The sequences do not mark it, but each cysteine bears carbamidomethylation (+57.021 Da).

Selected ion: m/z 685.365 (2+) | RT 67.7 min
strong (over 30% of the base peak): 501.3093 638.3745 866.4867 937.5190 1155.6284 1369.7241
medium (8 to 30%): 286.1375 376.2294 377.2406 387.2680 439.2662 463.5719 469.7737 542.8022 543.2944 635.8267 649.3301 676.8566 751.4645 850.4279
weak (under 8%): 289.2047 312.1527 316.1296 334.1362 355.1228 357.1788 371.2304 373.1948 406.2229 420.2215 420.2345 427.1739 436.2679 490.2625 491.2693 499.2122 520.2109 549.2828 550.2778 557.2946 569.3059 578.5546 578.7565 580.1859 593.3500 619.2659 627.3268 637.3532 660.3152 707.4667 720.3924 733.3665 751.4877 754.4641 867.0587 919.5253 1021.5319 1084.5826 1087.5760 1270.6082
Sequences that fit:
1) VDAFADLHNVLR | confident
Mods: none | Intensity explained: 50% | Cleavages seen: 9 of 11 | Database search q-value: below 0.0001 | From protein: ADP-heptose:LPS heptosyltransferase (SAMN05444388_101900, A0A1M5HKM3) | Position in protein: 75-86 | Order taken from the database: V10-R12
Peaks accounted for: 286.1375 b3 | 334.1362 int DAF | 376.2294 y6++ | 387.2680 y3 | 501.3093 y4 | 542.8022 y9++ | 569.3059 y10-H2O++ | 619.2659 b6 | 627.3268 y11-NH3++ | 635.8267 y11++ | 638.3745 y5 | 676.8566 prec-NH3++ | 751.4645 y6 | 866.4867 y7 | 919.5253 y8-H2O | 937.5190 y8 | 1084.5826 y9 | 1155.6284 y10

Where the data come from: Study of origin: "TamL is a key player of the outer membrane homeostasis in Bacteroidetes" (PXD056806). Sample from Flavobacterium johnsoniae. The sample: medium: CYE medium. Proteins were subjected to digestion with trypsin. For these measurements the instrument was timsTOF Pro.